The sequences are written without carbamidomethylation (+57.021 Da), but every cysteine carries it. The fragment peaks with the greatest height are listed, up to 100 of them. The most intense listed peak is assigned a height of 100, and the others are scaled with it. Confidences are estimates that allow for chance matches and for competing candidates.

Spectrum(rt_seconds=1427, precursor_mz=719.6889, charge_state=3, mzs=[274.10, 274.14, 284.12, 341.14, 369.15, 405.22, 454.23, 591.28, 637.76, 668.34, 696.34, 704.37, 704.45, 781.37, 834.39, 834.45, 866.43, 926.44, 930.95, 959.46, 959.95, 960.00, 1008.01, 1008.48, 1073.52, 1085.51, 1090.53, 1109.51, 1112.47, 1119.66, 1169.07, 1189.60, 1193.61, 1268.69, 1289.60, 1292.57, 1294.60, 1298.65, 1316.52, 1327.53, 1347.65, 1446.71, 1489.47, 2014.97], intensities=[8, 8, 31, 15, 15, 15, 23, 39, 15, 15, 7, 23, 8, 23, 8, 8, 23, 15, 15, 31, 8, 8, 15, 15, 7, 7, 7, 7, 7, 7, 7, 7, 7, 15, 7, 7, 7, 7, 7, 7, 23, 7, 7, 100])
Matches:
- AAPGEGIDVEKEQELADMVR - very strong
Elemental formula: C90H149N25O34S | Mass error: +1.4 ppm | Explained intensity: 55% | Bond coverage: 10 of 19
Peak labels:
- 2014.97: y18
- 284.12: PGE internal
- 959.46: y17 2+
- 454.23: PGEGI internal
- 704.37: y6
- 781.37: y13 2+
- 866.43: y15 2+
- 1347.65: y11
- 341.14: PGEG internal
- 405.22: y3
- 930.95: y16 2+
- 1008.01: y18 2+
- 1090.53: y9
- 1446.71: y12

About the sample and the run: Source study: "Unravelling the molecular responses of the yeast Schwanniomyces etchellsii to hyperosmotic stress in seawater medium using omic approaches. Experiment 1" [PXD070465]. The sample: organism: Schwanniomyces etchellsii; strain: CECT 11406; material: yeast cells. Proteins were digested with trypsin. Mass spectrometer used: TripleTOF 6600+.